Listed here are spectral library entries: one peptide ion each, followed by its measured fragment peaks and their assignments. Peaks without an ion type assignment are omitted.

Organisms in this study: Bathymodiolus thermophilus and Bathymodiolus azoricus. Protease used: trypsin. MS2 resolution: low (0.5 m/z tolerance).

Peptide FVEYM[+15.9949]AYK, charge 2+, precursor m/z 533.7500
219.17	294	a2+
247.30	286	b2+
310.34	81	y2+
376.31	69	b3+
460.47	133	y7++
691.37	298	y5+
692.57	127	y5+ M+1
757.50	56	b6+
820.40	999	y6+
821.41	411	y6+ M+1
919.54	55	y7+
920.40	94	b7+
921.53	68	b7+ M+1
Confidence in the match: 0.98

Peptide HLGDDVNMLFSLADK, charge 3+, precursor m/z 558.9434
340.94	98	y6++
397.42	109	y7++
441.76	368	b8++
498.46	785	b9++
519.81	190	y9++
533.34	203	y5+
538.28	132	b5+
615.35	136	b11++
637.39	153	b6+
663.05	165	b12-H2O++
680.44	999	y6+
681.48	323	y6+ M+1
751.47	176	b7+
793.56	205	y7+
882.43	358	b8+
Confidence in the match: 0.99

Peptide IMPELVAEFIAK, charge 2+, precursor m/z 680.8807
217.26	15	a2+
245.27	12	b2+
478.38	20	y4+
559.04	999	y10++
584.39	15	b5+
607.43	23	y5+
624.58	23	y11++
754.53	18	b7+
777.52	27	y7+
883.51	12	b8+
890.58	19	y8+
1116.71	165	y10+
1117.69	87	y10+ M+1
1214.74	14	b11+
Confidence in the match: 0.99

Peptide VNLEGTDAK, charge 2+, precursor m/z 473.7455
186.07	22	a2+
197.07	72	b2-NH3+
214.10	441	b2+
218.18	113	y2+
299.34	24	a3+
310.27	21	b3-NH3+
327.31	241	b3+
333.25	42	y3+
424.41	101	y8++
428.38	40	a4+
438.34	28	b4-H2O+
439.28	215	b4-NH3+
440.33	50	b4-NH3+ M+1
456.33	308	b4+
457.27	40	b4+ M+1
464.98	871	precursor-H2O++
491.29	667	y5+
492.27	131	y5+ M+1
602.23	58	y6-H2O+
620.33	594	y6+
621.31	135	y6+ M+1
712.31	28	b7-NH3+
729.33	151	b7+
730.44	45	b7+ M+1
733.43	999	y7+
734.40	320	y7+ M+1
847.42	141	y8+
848.38	25	y8+ M+1
Confidence in the match: 0.99

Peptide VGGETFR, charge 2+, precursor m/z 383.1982
129.12	65	a2+
157.06	276	b2+
175.16	52	y1+
214.24	45	b3+
322.31	64	y2+
343.25	171	b4+
374.35	750	precursor-H2O++
423.28	338	y3+
424.31	77	y3+ M+1
552.28	82	y4+
553.32	27	y4+ M+1
609.34	949	y5+
610.30	238	y5+ M+1
648.32	36	y6-H2O+
666.36	999	y6+
667.34	351	y6+ M+1
Confidence in the match: 0.99